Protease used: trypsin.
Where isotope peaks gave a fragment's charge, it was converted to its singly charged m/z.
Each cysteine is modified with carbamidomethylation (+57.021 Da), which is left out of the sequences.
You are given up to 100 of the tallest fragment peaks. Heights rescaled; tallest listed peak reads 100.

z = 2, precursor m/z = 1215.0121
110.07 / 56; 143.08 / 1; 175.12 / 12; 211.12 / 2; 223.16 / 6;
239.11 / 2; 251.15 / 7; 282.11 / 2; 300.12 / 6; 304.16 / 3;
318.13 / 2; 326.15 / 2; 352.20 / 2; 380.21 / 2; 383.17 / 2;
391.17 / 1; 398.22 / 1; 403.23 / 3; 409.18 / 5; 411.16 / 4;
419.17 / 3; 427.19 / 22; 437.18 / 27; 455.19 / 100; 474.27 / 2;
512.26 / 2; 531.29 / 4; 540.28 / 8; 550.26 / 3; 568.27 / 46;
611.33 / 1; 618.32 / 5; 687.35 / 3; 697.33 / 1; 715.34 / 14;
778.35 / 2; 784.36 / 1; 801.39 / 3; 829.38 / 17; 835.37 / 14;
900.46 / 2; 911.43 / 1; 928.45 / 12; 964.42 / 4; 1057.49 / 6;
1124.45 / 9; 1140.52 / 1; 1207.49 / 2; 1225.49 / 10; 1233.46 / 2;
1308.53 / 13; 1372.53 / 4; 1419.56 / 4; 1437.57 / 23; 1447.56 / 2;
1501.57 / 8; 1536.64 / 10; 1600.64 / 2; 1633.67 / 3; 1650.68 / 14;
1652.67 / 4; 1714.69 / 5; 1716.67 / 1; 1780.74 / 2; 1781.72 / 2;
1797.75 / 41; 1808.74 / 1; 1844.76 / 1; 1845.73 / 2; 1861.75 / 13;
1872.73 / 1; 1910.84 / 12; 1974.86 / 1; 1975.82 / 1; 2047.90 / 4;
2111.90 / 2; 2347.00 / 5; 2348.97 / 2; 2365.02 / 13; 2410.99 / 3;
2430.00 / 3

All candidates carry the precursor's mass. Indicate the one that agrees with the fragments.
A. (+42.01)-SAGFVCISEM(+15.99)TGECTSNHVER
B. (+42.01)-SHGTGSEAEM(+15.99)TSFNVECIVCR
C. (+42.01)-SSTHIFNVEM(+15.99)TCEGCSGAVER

(+42.01)-SSTHIFNVEM(+15.99)TCEGCSGAVER, choice C. Matched b and y ions per candidate: 5 for A, 2 for B and 24 for C.

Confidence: 0.99
Peak assignments: 110.07 imm. H; 175.12 y1; 211.12 int(TH-CO); 223.16 int(HI-CO); 239.11 int(TH); 251.15 int(HI); 300.12 b3-H2O; 304.16 y2; 318.13 b3; 326.15 int(STH); 352.20 int(THI); 398.22 int(HIF); 403.23 y3; 427.19 a4; 437.18 b4-H2O; 455.19 b4; 474.27 y4; 512.26 int(HIFN); 531.29 y5; 540.28 a5; 550.26 b5-H2O; 568.27 b5; 618.32 y6; 687.35 a6; 697.33 b6-H2O; 715.34 b6; 778.35 y7; 801.39 a7; 829.38 b7; 835.37 y8; 900.46 a8; 911.43 b8-NH3; 928.45 b8; 964.42 y9; 1057.49 b9; 1124.45 y10; 1207.49 y11-H2O; 1225.49 y11; 1308.53 y12-CH4SO; 1372.53 y12; 1437.57 y13-CH4SO; 1501.57 y13; 1536.64 y14-CH4SO; 1600.64 y14; 1633.67 b14-H2O; 1650.68 y15-CH4SO; 1714.69 y15; 1797.75 y16-CH4SO; 1861.75 y16; 1910.84 y17-CH4SO; 2047.90 y18-CH4SO; 2111.90 y18